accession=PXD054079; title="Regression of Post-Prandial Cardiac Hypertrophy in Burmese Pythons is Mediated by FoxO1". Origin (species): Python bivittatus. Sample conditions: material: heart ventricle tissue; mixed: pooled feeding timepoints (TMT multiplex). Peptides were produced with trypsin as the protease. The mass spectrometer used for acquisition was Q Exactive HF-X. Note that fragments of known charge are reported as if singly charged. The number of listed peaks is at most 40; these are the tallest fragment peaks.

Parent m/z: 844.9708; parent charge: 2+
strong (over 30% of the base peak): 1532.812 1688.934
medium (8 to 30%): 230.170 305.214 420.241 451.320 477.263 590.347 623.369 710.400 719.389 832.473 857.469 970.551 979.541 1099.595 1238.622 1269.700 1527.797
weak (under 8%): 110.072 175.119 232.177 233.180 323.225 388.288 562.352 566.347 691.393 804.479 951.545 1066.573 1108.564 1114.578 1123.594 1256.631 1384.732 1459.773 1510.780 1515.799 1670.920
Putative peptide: [+304.2071]-DGIEIFSGDK[+304.2071]
Chance of being right: 99%
Modified residues: a TMTpro tag on the N-terminus and a TMTpro tag on K10
Bonds covered: 9 of 9
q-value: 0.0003
From protein: Titin (TTN, A0A9F5I8Y1)
Organism: Python bivittatus
Neutral mass: 1687.927 Da
Order not fixed by the main ion series: none
Annotated peaks:
m/z 305.214: cleaved tag
m/z 420.241: b1
m/z 451.320: y1
m/z 477.263: b2
m/z 562.352: a3
m/z 566.347: y2
m/z 590.347: b3
m/z 623.369: y3
m/z 691.393: a4
m/z 710.400: y4
m/z 719.389: b4
m/z 804.479: a5
m/z 832.473: b5
m/z 857.469: y5
m/z 951.545: a6
m/z 970.551: y6
m/z 979.541: b6
m/z 1066.573: b7
m/z 1099.595: y7
m/z 1123.594: b8
m/z 1238.622: b9
m/z 1269.700: y9
m/z 1688.934: precursor